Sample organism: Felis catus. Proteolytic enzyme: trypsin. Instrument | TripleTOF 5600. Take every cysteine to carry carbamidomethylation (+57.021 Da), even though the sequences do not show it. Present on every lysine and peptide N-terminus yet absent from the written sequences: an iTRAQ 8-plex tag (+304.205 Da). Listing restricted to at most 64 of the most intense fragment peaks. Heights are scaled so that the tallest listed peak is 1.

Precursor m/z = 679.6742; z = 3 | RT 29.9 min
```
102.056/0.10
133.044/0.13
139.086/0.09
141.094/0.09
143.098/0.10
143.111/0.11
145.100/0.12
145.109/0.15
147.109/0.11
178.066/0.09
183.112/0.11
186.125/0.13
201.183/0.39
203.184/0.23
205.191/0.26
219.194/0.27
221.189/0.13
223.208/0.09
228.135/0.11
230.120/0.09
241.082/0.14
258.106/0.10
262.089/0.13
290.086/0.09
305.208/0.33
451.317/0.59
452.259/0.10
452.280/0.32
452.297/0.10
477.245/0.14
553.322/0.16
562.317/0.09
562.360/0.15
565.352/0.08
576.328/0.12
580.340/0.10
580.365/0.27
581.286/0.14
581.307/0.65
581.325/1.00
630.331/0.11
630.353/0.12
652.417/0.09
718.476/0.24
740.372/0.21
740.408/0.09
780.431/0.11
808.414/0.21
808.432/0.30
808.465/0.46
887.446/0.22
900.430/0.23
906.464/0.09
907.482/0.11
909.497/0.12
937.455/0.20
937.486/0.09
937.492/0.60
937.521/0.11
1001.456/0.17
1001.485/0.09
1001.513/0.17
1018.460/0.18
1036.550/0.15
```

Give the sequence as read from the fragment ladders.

For precursor m/z 679.6742 and charge 3+: neutral mass 2036.001 Da.

The y series is read from the C-terminus and starts from water plus a proton (19.018):
y1 451.317: +432.299 = K(+304.21)
y2 580.365: +129.048 = E
y4 900.430: +320.065 = a mass that would fit C(+57.02) + C(+57.02)
End of the y ladder to MH+: 1136.58 = an unread stretch

b series, reading in from the N-terminus, initial value a proton (1.007):
b1 452.280: +451.273 = F with the terminal +304.21
b2 581.325: +129.045 = E
b4 808.465: +227.140 = a gap, perhaps A + R, or L/I + N, or Q + V
b5 937.492: +129.027 = E
b6 1036.550: +99.058 = V

Between the cleavages of b 1036.550 and y 900.430, by the precursor mass: 101.04 = T

Reading, N- to C-terminus: FE[227.140]EVT[320.065]EK (unresolved stretches are given as masses).

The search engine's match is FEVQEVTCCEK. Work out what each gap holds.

227.140 Da is VQ, whose residues add up to 227.127.
320.065 Da is C(+57.02)C(+57.02), whose residues add up to 320.061.
Peptide mass: 2036.017 Da (calculated).

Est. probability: 99%
Ion assignments:
immonium E: 102.056
immonium C(cam): 133.044
y1: 451.317
b1: 452.280
a2: 553.322
y2-H2O: 562.360
y2: 580.365
b2: 581.325
b4: 808.465
y4: 900.430
a5: 909.497
b5: 937.492
y5: 1001.456
b6: 1036.550